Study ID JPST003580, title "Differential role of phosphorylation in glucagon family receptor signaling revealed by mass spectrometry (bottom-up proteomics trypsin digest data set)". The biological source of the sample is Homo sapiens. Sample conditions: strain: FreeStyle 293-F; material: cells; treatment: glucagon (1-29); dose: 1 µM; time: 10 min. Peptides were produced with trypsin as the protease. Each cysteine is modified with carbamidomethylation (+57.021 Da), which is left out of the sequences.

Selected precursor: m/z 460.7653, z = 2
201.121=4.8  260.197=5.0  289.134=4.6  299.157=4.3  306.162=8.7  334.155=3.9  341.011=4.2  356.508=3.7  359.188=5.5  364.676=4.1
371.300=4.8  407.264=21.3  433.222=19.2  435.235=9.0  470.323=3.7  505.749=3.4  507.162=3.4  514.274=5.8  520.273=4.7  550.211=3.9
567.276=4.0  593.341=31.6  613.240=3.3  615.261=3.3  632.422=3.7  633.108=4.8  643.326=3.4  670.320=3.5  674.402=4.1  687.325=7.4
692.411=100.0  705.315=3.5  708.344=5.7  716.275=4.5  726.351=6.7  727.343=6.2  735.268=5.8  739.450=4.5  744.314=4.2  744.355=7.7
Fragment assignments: 260.20: y2, 407.26: y3, 593.34: y4, 692.41: y5, 514.27: b4, 643.33: b5-H2O, 201.12: a2, 306.16: int. WF-CO, 334.16: int. WF, 433.22: int. VWF
Top candidate: DIVWFLK
Chance of being right: 98%
Not ruled out: none close
Modified residues: none; Molecular formula: C47H69N9O10; Error: -0.8 ppm; Share of listed intensity explained: 59%; Backbone bonds with an ion: 4 of 6; Species: Homo sapiens; Measured neutral mass: 919.516 Da